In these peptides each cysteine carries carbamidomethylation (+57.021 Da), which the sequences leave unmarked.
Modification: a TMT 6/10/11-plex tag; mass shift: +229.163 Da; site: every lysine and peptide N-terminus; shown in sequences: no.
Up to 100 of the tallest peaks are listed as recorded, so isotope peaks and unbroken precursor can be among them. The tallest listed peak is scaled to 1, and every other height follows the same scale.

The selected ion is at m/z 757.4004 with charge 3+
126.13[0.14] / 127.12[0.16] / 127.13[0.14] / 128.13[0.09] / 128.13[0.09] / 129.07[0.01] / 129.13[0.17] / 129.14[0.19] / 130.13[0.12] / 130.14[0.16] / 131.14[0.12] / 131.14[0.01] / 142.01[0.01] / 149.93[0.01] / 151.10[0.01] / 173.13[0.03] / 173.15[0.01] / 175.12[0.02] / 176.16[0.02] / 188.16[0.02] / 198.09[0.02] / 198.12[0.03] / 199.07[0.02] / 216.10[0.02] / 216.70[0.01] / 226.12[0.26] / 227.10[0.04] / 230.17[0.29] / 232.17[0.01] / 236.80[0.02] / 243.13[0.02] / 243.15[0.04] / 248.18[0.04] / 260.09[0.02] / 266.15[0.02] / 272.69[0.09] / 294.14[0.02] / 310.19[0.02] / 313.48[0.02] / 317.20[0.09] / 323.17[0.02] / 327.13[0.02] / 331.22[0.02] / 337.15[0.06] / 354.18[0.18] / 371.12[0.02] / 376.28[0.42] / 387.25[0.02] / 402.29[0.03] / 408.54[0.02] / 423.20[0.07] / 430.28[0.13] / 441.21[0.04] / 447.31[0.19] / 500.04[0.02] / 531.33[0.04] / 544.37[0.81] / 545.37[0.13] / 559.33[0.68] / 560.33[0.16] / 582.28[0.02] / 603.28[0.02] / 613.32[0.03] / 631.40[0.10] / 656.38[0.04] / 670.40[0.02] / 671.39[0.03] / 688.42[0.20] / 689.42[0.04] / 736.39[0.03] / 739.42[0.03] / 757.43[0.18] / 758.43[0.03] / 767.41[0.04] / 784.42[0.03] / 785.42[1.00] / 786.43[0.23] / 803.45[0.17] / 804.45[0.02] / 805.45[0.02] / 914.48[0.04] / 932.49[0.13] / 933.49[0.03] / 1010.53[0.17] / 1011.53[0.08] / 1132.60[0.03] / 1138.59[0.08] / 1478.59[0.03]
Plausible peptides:
- SLEPEPQQSLEDGSPAK	confident, 99%
Mods: only the fixed ones; Monoisotopic mass: 2269.1844 Da; Intensity explained: 90%; Backbone bonds with an ion: 14 of 16; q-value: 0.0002; Protein match: Protein HID1 (HID1, Q8IV36); Order taken from the database: P6-Q7, S9-L10
Peaks accounted for: y1 +K 376.28; y2 +A 447.31; y3 +P 544.37; y3++ 272.69; y4 +S 631.40; y5 +G 688.42; y6 +D 803.45; y7 +E 932.49; y9 +SL 1132.60; b1 +S 317.20; b2 +L 430.28; b3 +E 559.33; b4 +P 656.38; b5 +E 785.42; b7 +PQ 1010.53; b8 +Q 1138.59; y5-NH3 671.39; y7-H2O 914.48; b5-H2O 767.41; a2 402.29; a3 531.33; a5 757.43; int. QS-H2O 198.09; int. PQ-CO 198.12; int. QS 216.10; int. PQ 226.12; int. EP 227.10; int. LE 243.13; int. DGS 260.09; int. PQQ 354.18; int. PQQS 441.21; whole tag 230.17; reporter ion 126.13; reporter ion 127.12; reporter ion 127.13; reporter ion 128.13; reporter ion 128.13; reporter ion 129.13; reporter ion 129.14; reporter ion 130.13; reporter ion 130.14; reporter ion 131.14; reporter ion 131.14; y3 13C 545.37; b3 13C 560.33; y5 13C 689.42; a5 13C 758.43; b5 13C 786.43; y6 13C 804.45; y6 13C2 805.45; y7 13C 933.49; b7 13C 1011.53

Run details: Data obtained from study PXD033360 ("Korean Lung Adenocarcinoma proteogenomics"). Material from Homo sapiens was analysed. Conditions of this sample: material: lung tissue; clinical group: never-smoker lung adenocarcinoma without EGFR or ALK alteration; extract: tryptic peptides, high-pH reversed-phase fraction, global proteome; fraction: 17. Enzyme used for proteolysis: trypsin. Run on Q Exactive, fragmented with HCD.